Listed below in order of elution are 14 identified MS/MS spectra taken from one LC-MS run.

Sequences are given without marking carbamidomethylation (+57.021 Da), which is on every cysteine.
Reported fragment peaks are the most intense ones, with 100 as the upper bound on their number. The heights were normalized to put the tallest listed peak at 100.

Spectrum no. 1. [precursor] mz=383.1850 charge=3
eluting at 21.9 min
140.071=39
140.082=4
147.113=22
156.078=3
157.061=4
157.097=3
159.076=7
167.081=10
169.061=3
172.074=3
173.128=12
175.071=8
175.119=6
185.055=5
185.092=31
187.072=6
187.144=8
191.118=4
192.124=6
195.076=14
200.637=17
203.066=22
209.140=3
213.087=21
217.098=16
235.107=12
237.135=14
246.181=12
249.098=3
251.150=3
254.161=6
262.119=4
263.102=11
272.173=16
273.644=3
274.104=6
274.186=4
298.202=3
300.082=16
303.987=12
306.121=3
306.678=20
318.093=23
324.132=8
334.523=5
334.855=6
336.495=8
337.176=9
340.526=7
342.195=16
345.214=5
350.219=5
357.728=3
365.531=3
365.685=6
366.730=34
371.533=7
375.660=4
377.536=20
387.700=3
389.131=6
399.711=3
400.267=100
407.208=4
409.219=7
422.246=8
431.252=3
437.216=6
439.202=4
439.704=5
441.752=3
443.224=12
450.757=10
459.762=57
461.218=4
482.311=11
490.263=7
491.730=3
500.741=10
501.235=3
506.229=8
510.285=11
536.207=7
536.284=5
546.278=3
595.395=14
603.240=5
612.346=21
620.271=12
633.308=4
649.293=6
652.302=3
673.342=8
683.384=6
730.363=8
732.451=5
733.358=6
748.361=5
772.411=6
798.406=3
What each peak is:
y1: 147.11
y3: 400.27
y3^2+: 200.64
y5: 612.35
y5^2+: 306.68
y6: 683.38
y6^2+: 342.20
y7: 798.41
y7^2+: 399.71
y8^2+: 443.22
y9^2+: 500.74
b2: 263.10
y3-NH3^2+: 192.12
y9-H2O^2+: 491.73
a2: 235.11
internal SDA: 274.10
internal DSD-H2O: 300.08
internal DSD: 318.09
internal DSDA: 389.13
Peptide: FDSDAPDPRK
Confidence: confident

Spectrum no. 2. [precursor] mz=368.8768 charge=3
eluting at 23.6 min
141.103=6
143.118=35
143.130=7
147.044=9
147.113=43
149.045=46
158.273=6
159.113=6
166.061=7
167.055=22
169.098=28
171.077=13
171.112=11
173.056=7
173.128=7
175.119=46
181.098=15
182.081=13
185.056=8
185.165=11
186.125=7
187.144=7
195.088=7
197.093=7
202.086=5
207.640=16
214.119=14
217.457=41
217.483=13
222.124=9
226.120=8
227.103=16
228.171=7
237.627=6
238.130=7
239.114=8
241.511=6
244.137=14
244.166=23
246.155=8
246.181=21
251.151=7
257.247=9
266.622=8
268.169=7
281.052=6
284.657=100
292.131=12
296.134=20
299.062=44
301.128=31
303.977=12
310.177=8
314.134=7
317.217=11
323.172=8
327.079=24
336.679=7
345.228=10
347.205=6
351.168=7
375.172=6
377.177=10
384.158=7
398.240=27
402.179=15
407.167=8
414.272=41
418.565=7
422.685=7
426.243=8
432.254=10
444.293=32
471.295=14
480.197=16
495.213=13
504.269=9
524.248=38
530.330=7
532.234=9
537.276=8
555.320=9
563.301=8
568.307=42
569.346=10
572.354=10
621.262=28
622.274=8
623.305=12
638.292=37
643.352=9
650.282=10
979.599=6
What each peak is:
y1: 147.11
y2: 246.18
y3: 317.22
y3^2+: 159.11
y4: 414.27
y4^2+: 207.64
y5: 471.30
b3: 296.13
b5: 537.28
y2-H2O: 228.17
Peptide: GTHLQPGPAVK
Confidence: fairly confident

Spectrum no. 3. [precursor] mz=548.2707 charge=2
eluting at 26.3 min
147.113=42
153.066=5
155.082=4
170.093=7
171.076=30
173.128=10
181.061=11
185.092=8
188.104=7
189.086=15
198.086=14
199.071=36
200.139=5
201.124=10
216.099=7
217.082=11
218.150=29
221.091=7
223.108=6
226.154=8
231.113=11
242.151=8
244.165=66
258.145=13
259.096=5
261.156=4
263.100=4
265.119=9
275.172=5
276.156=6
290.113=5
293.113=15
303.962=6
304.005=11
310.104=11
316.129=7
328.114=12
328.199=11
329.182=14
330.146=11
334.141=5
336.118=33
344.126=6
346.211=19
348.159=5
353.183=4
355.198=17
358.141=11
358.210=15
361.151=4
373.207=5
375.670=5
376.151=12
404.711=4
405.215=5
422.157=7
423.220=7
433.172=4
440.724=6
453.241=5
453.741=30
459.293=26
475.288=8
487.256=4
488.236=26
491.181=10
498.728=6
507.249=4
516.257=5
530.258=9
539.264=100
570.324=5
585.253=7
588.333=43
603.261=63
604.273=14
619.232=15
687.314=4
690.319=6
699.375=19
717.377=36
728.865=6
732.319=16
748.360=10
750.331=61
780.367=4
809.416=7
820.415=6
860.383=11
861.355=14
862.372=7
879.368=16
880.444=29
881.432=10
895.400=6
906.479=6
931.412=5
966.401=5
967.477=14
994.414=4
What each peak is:
y1: 147.11
y2: 218.15
y3: 346.21
y4: 459.29
y5: 588.33
y6: 717.38
y7: 880.44
y7^2+: 440.72
y8: 967.48
b2: 216.10
b6: 750.33
y2-H2O: 200.14
y2-NH3: 201.12
y3-H2O: 328.20
y3-NH3: 329.18
y5-H2O: 570.32
y6-H2O: 699.38
b2-H2O: 198.09
b2-NH3: 199.07
b3-H2O: 361.15
b4-NH3: 491.18
b5-H2O: 619.23
b6-H2O: 732.32
b7-H2O: 860.38
b7-NH3: 861.36
b8-H2O: 931.41
a2: 188.10
p-H2O^2+: 539.26
internal IQ: 242.15
internal YE-CO: 265.12
internal YE: 293.11
internal YEE: 422.16
Peptide: QSYEEIQAK
Confidence: confident
Likely co-fragmented peptide: ESEFDDEPK, 2+, precursor 548.23. Ions: b2 217.08, y2 244.17, y3 373.21, y4 488.24, y5 603.26, y8 966.40

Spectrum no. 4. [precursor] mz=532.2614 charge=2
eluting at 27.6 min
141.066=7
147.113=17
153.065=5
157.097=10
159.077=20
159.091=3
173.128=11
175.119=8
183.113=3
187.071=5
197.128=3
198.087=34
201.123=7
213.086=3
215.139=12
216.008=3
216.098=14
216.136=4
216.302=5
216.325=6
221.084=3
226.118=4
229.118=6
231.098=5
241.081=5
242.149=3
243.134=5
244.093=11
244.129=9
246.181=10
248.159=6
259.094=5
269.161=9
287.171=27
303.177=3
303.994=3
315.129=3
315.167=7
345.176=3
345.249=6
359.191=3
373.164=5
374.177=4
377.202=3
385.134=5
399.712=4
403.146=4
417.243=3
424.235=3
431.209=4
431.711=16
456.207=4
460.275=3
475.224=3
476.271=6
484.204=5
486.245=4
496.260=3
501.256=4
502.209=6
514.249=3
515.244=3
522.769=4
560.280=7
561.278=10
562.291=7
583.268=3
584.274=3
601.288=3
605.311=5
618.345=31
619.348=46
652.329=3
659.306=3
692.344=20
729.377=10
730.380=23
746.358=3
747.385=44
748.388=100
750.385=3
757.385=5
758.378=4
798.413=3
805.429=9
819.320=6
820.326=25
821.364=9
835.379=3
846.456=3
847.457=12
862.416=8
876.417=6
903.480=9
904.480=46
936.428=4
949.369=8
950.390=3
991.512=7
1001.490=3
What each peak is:
y1: 147.11
y2: 248.16
y3: 377.20
y4: 476.27
y5: 605.31
y6: 692.34
y7: 805.43
b2: 259.09
y3-H2O: 359.19
b2-H2O: 241.08
a2: 231.10
Peptide: EELSEVETK
Confidence: fairly confident
Likely co-fragmented peptide: DAGAWGAEQR, 2+, precursor 530.74. Ions: y1 175.12, b2 187.07, b3 244.09, y2 303.18, b4 315.13, y5 560.28, y6 746.36

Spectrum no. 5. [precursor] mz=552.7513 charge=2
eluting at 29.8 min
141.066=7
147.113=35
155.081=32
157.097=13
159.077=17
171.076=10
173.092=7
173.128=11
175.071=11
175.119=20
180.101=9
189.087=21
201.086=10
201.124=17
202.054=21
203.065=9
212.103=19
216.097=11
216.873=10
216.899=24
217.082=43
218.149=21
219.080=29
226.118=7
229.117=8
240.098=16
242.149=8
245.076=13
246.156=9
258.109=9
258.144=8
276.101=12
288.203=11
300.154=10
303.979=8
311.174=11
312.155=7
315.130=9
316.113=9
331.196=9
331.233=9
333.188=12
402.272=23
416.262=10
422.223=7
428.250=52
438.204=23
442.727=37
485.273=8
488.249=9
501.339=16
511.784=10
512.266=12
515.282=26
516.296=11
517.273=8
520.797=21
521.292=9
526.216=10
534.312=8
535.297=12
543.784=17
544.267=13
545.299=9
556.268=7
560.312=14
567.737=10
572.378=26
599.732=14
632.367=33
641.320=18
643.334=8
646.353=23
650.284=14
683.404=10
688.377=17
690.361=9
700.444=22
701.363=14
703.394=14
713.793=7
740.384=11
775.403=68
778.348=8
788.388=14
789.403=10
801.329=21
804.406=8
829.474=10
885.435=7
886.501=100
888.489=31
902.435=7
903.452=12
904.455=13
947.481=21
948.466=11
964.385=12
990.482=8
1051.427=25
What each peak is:
y1: 147.11
y3: 331.20
y4: 428.25
y5: 515.28
y5^2+: 258.14
y6: 701.36
y7: 788.39
y8: 902.44
b2: 203.07
a2: 175.07
Peptide: DSNSWSPPSK
Confidence: fairly confident

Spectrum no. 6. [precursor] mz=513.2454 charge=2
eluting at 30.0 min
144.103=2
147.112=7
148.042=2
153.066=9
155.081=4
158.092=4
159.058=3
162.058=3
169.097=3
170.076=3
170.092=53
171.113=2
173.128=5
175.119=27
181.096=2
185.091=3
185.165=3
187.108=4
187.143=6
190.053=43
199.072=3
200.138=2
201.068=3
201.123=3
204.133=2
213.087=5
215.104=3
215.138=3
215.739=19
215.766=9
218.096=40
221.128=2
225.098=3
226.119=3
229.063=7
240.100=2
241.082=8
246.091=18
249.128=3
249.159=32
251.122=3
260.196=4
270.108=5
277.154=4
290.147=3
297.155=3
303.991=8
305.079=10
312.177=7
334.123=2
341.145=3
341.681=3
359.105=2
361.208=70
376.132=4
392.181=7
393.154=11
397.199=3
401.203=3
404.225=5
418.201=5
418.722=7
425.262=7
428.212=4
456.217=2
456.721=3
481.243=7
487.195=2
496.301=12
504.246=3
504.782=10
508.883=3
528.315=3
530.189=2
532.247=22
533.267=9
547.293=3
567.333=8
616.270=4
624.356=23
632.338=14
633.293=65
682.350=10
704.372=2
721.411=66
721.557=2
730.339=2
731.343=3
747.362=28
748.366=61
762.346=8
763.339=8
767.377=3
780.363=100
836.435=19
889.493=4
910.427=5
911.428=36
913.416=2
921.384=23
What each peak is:
y1: 175.12
y2: 312.18
y3: 425.26
y4: 496.30
y5: 567.33
y6: 624.36
y7: 721.41
y7^2+: 361.21
y8: 836.44
y8^2+: 418.72
b1: 190.05
b2: 305.08
b5: 530.19
y1-NH3: 158.09
b2-CH4SO: 241.08
a1: 162.06
p-CH4SO^2+: 481.24
internal PGA: 226.12
internal DPG: 270.11
internal PGAA: 297.16
internal DPGA: 341.15
Peptide: (+42.01)-M(+15.99)DPGAALHR
Confidence: confident
Likely co-fragmented peptide: IYDVEQTR, 2+, precursor 512.26. Ions: b2 277.15, b3 392.18, y3 404.23, y4 533.27, y5 632.34, y6 747.36, y7 910.43

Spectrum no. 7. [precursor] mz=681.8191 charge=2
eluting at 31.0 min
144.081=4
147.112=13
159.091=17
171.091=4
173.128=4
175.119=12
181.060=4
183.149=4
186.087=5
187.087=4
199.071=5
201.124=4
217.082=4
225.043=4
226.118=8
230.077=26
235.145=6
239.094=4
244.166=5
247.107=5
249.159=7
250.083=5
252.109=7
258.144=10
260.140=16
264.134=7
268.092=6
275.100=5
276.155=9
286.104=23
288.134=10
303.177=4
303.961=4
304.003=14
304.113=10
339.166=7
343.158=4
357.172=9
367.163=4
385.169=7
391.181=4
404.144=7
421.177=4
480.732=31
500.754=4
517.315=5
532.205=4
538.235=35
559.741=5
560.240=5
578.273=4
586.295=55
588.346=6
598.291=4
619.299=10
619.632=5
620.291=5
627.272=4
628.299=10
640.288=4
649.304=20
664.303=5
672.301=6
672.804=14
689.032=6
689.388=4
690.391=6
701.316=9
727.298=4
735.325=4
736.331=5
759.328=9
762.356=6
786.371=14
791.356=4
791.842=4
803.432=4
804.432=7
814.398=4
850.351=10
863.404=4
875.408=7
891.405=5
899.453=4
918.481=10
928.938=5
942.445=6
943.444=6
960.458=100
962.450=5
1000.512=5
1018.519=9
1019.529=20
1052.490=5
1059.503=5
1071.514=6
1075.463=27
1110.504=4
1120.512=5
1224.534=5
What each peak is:
y1: 175.12
y2: 303.18
y5: 586.30
y6: 701.32
y7: 814.40
y9: 1071.51
b3: 421.18
b2-NH3: 275.10
b3-NH3: 404.14
b4-NH3: 532.21
b6-H2O: 759.33
a2: 264.13
p-H2O^2+: 672.80
Peptide: QYEQLDPGEQR
Confidence: fairly confident
Likely co-fragmented peptide: ESSVPTCQGELR, 2+, precursor 681.82. Ions: b2 217.08, b3 304.11, y6 762.36, y7 863.40, y8 960.46

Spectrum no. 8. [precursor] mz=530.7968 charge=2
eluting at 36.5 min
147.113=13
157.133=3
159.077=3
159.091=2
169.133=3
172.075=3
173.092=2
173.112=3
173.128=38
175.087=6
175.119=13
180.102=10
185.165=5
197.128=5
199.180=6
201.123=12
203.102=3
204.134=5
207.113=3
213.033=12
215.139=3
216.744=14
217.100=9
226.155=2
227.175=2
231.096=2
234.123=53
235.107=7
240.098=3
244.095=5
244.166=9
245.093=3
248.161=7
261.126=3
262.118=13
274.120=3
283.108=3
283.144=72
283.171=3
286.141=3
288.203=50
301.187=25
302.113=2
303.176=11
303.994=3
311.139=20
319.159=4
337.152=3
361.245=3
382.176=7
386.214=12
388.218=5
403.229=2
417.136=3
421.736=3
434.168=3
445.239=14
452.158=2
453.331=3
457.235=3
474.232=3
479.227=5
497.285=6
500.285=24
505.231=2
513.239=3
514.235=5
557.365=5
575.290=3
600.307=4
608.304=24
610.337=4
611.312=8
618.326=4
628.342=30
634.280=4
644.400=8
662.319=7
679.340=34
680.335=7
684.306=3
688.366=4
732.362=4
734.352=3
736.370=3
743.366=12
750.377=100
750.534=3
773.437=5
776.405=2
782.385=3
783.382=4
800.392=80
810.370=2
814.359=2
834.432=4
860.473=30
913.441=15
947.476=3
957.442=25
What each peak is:
y1: 147.11
y2: 248.16
y3: 361.25
y5: 557.37
y6: 644.40
y7: 773.44
y8: 860.47
b2: 201.12
y8-H2O^2+: 421.74
a2: 173.13
Peptide: SLSESPVITK
Confidence: fairly confident
Likely co-fragmented peptide: NFGDQPDIR, 2+, precursor 531.25. Ions: y1 175.12, b2 262.12, y2 288.20, y3 403.23, b4 434.17, y4 500.29, y5 628.34, y6 743.37, y7 800.39

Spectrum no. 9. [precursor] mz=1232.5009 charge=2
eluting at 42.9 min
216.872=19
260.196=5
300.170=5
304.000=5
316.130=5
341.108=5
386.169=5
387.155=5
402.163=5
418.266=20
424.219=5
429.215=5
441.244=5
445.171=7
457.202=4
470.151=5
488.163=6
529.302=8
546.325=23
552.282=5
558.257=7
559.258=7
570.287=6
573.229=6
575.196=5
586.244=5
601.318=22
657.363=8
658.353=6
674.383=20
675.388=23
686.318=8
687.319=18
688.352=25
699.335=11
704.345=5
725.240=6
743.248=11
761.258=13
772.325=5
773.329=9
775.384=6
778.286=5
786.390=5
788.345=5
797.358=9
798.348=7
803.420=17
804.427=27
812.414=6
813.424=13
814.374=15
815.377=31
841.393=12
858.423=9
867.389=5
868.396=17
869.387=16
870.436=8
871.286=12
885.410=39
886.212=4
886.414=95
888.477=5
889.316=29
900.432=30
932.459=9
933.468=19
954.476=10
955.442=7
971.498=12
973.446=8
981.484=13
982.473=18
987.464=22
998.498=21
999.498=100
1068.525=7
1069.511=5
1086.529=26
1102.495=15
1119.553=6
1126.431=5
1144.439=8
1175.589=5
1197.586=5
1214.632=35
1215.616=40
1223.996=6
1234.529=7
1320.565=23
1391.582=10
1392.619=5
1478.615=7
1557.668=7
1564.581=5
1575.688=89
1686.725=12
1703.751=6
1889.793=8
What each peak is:
y2: 260.20
y5: 601.32
y6: 688.35
y8: 900.43
y9: 987.46
y10: 1102.50
y12: 1320.57
y15: 1575.69
y15^2+: 788.35
y16: 1703.75
y18: 1889.79
b5: 488.16
b6: 575.20
b8: 761.26
b9: 889.32
b12: 1144.44
b16: 1564.58
y15-H2O: 1557.67
y16-NH3: 1686.73
b4-H2O: 341.11
b5-H2O: 470.15
b8-H2O: 743.25
b12-H2O: 1126.43
p-NH3^2+: 1224.00
internal SGEQ: 402.16
Peptide: GGDEESGEQPSASMDSPDSPDELK
Confidence: confident

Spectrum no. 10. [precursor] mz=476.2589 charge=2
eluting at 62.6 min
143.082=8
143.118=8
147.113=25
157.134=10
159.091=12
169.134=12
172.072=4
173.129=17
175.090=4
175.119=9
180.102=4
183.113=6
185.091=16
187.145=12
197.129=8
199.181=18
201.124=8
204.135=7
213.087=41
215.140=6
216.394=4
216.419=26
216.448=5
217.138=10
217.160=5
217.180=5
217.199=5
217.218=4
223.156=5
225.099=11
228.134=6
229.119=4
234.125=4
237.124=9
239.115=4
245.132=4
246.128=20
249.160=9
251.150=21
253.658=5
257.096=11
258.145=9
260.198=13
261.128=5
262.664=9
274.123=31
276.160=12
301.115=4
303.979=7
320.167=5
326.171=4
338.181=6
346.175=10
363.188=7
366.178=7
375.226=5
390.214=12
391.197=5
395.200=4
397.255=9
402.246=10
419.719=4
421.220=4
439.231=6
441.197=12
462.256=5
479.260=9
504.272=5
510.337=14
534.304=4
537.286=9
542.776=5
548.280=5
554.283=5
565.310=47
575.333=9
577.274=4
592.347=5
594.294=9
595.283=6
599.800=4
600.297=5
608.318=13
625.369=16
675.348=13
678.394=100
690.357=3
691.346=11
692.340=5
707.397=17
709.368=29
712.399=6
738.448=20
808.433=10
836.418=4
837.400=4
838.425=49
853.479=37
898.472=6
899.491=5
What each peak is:
y1: 175.12
y3: 402.25
y4: 565.31
y5: 678.39
y6: 838.43
y6^2+: 419.72
b2: 274.12
y4-NH3: 548.28
a2: 246.13
internal LYN: 391.20
Peptide: LCLYNLR
Confidence: confident
Likely co-fragmented peptide: AAVTAFWGK, 2+, precursor 475.76. Ions: b2 143.08, y1 147.11, y2 204.14, y3 390.21, y4 537.29, y5 608.32, y6 709.37, y7 808.43

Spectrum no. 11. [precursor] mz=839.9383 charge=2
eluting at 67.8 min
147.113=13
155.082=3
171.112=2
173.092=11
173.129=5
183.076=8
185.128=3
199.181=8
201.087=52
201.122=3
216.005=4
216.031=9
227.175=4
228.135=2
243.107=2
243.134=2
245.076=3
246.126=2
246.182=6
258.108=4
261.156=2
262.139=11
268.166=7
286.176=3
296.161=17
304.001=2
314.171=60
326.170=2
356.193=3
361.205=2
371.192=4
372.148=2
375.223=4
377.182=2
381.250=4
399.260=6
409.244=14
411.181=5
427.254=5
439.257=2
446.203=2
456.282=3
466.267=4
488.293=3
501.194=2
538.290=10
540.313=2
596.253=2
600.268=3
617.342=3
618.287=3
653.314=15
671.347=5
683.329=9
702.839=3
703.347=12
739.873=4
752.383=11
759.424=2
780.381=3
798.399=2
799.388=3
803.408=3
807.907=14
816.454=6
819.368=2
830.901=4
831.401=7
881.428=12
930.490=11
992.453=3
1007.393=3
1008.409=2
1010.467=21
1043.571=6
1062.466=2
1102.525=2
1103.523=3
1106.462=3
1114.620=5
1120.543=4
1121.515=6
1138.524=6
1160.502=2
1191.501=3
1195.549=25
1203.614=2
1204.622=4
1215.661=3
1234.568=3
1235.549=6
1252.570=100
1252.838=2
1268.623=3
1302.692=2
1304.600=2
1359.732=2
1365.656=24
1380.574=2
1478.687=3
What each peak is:
y1: 147.11
y2: 262.14
y3: 361.21
y7: 759.42
y8: 816.45
y9: 930.49
y10: 1043.57
y11: 1114.62
y12: 1215.66
y13: 1302.69
b2: 173.09
b4: 377.18
y4-H2O: 456.28
b2-H2O: 155.08
b5-H2O: 446.20
b7-H2O: 618.29
Peptide: ATFGSTAINGPTSLVDK
Confidence: fairly confident
Likely co-fragmented peptide: EALLGGQEEVDEYVK, 2+, precursor 839.92. Ions: b2 201.09, y2 246.18, b3 314.17, y3 409.24, b4 427.25, y4 538.29, y5 653.31, y6 752.38, b8 798.40, y7 881.43, y8 1010.47, y9 1138.52, y10 1195.55, y11 1252.57, y12 1365.66

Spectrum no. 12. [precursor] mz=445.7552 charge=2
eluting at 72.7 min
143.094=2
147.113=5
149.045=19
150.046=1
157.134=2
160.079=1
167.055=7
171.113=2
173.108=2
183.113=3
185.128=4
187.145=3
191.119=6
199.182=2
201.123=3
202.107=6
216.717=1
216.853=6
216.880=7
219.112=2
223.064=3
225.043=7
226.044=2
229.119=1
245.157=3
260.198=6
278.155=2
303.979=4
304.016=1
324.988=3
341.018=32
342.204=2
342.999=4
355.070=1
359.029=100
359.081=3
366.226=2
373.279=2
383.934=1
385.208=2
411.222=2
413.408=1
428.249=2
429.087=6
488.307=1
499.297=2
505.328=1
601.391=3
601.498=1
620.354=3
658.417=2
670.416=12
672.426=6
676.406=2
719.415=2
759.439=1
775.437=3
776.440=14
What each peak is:
y1: 147.11
y2: 260.20
y3: 373.28
y4: 488.31
y5: 601.39
y6: 658.42
Peptide: MTGLDLLK
Confidence: fairly confident

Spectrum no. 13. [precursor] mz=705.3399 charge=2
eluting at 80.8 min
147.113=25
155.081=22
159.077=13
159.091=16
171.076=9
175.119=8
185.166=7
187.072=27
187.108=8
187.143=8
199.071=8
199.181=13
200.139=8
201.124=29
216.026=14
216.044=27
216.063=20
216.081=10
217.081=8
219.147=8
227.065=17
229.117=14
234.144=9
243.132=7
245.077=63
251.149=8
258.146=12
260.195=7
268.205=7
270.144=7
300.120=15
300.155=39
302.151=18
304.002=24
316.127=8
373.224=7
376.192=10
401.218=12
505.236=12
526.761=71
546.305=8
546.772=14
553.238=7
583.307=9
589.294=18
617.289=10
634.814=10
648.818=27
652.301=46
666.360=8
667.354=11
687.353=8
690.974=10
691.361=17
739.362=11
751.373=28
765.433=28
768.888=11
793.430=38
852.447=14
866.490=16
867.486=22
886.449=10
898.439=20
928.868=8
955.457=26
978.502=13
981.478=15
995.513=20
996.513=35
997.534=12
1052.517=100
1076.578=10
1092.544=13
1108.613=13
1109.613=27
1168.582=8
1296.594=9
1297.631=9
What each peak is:
y1: 175.12
y3: 376.19
y4: 505.24
y5: 652.30
y6: 751.37
y7: 898.44
y8: 955.46
y9: 1052.52
y9^2+: 526.76
y10^2+: 583.31
b2: 245.08
b2-H2O: 227.07
a2: 217.08
internal PGF: 302.15
internal PGFV: 401.22
Peptide: EDLPGFVFESNR
Confidence: confident

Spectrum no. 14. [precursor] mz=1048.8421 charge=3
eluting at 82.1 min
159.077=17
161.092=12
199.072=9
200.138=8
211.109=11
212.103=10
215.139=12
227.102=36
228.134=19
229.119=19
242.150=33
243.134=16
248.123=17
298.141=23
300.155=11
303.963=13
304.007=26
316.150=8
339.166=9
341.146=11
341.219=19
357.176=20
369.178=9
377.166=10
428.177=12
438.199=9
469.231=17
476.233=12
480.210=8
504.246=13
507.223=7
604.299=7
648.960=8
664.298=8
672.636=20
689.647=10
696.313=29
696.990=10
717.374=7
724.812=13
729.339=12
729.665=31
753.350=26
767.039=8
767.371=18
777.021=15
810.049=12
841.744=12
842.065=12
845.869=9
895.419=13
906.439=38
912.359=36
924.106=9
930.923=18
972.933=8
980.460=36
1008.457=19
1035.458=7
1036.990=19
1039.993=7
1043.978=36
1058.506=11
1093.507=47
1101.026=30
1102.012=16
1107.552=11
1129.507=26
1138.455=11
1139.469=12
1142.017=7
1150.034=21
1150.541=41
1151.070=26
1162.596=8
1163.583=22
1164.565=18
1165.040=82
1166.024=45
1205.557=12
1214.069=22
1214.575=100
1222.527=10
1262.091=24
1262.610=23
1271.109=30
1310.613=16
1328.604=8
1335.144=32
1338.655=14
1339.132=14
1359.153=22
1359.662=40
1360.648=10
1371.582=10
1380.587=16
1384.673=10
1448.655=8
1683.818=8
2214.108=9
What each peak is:
y2: 161.09
y3: 248.12
y4: 377.17
y5: 476.23
y6: 604.30
y7: 717.37
y27^2+: 1338.66
b2: 243.13
b4: 469.23
b12: 1380.59
b15^2+: 845.87
b22^2+: 1129.51
b23^2+: 1165.04
b24^2+: 1214.58
b25^2+: 1271.11
b26^2+: 1335.14
b27^2+: 1384.67
b24-H2O^2+: 1205.56
b25-H2O^2+: 1262.09
b25-NH3^2+: 1262.61
a2: 215.14
internal AAV: 242.15
internal VES-H2O: 298.14
internal VES: 316.15
internal QVE-H2O: 339.17
internal PQD: 341.15
internal VLQ: 341.22
internal QVE: 357.18
internal PPQD: 438.20
internal PEPPQD: 664.30
Peptide: LEPEPPQDTEEDPGRPGAAEAAAVLQVESAA
Confidence: fairly confident

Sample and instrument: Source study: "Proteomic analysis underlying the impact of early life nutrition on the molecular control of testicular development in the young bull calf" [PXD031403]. Organism: Bos taurus. Holstein bull calves were fed a high or moderate plane of nutrition for the first 12 weeks of life. Testes parenchyma proteomes were compared to see how early life nutrition affects testicular development. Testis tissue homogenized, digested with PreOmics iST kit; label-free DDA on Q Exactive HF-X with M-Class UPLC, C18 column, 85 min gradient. Experimental condition: material: testes parenchyma. Peptides were generated by digestion with trypsin. Fragmentation mode: HCD.